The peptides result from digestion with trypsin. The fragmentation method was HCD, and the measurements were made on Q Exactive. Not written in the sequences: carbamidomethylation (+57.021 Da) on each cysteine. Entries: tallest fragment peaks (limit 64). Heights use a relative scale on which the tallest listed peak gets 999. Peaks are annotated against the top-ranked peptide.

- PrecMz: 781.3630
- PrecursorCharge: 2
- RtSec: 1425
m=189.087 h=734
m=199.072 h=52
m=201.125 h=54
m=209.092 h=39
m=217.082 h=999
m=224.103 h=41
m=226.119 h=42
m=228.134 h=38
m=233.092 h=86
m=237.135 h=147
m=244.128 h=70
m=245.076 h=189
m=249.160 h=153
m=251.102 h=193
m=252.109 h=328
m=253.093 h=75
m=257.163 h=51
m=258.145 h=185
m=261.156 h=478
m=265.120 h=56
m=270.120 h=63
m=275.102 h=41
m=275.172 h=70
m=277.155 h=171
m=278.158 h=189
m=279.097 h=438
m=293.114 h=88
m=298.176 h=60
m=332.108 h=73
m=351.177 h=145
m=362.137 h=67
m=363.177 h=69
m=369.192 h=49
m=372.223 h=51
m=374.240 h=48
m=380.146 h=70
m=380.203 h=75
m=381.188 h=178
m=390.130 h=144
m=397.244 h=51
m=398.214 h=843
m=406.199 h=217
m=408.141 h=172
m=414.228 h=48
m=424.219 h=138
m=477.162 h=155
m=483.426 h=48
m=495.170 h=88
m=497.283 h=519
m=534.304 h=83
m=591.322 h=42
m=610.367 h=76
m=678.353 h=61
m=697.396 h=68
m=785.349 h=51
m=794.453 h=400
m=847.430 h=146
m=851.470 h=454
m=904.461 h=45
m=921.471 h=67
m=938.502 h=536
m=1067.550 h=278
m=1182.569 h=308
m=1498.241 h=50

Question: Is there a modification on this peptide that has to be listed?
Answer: The answer is no.

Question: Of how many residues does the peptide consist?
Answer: 14 amino acid residues.

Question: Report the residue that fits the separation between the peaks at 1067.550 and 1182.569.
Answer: The gap is 115.019, which matches aspartate (D), residue mass 115.027.

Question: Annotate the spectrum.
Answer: {"a2+": 189.087, "b2-H2O+": 199.072, "internal SI": 201.125, "b2+": 217.082, "internal VH": 237.135, "y2-NH3+": 244.128, "internal DE": 245.076, "internal YD-CO": 251.102, "internal HN": 252.109, "y2+": 261.156, "internal EY-CO": 265.120, "internal EY-H2O": 275.102, "internal YD": 279.097, "internal EY": 293.114, "internal PSI": 298.176, "internal DES": 332.108, "internal VHN": 351.177, "b3-H2O+": 362.137, "b3+": 380.146, "y3-H2O+": 380.203, "y3-NH3+": 381.188, "internal EYD-H2O": 390.130, "internal PSIV": 397.244, "y3+": 398.214, "internal EYD": 408.141, "b4-H2O+": 477.162, "b4+": 495.170, "y4+": 497.283, "internal PSIVH": 534.304, "y5+": 610.367, "y6+": 697.396, "y7+": 794.453, "y8+": 851.470, "y9-NH3+": 921.471, "y9+": 938.502, "y10+": 1067.550, "y11+": 1182.569}

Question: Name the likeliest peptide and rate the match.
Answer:
1. SEYDESGPSIVHNK: 0.99

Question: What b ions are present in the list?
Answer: b2, b3 and b4.

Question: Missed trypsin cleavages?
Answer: No.

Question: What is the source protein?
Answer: Actin (LMXM_04_1230, E9AKA4), residues 345 to 358.

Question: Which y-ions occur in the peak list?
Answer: y2, y3, y4, y5, y6, y7, y8, y9, y10 and y11.